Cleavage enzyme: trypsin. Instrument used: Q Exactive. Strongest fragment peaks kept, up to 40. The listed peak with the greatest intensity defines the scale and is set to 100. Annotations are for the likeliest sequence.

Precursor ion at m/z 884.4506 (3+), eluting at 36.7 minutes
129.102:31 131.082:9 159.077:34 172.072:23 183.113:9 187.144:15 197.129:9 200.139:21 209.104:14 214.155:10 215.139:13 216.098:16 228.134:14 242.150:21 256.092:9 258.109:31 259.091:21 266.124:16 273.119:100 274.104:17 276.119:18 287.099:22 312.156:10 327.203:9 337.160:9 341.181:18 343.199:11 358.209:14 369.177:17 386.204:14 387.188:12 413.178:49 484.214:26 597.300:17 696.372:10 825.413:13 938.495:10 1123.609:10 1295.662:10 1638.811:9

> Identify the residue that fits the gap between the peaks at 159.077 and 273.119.
It works out to 114.042, which fits asparagine (N) (residue mass 114.043).

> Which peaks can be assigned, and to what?
276.119 is y(2) +QE, 413.178 is y(3) +H, 484.214 is y(4) +A, 597.300 is y(5) +I, 696.372 is y(6) +V, 825.413 is y(7) +E, 938.495 is y(8) +I, 1123.609 is y(10) +GK, 1295.662 is y(12) +GD, 1638.811 is y(15) +SQQ, 159.077 is b(2) +TG, 273.119 is b(3) +N, 386.204 is b(4) +L, 258.109 is y(2)-H2O, 259.091 is y(2)-NH3, 256.092 is b(3)-NH3, 369.177 is b(4)-NH3, 131.082 is a(2), 358.209 is a(4), 172.072 is internal GN, 187.144 is internal TI-CO, 197.129 is internal TI-H2O, 200.139 is internal NL-CO, 209.104 is internal AH, 214.155 is internal IQ-CO, 215.139 is internal TI, 216.098 is internal SQ, 228.134 is internal NL, 242.150 is internal IQ, 266.124 is internal HQ, 274.104 is internal GDT, 337.160 is internal AHQ, 343.199 is internal TIQ, 387.188 is internal LGDT

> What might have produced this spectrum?
1. TGNLGDTIQISQQGDGKIEVIAHQE	99%

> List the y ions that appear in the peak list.
y2, y3, y4, y5, y6, y7, y8, y10, y12 and y15.

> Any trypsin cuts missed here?
1 missed, following K17.

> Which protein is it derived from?
Ribosomal protein L22e (AA0117_g3640, A0A177DWT7, Alternaria alternata), residues 52 to 76.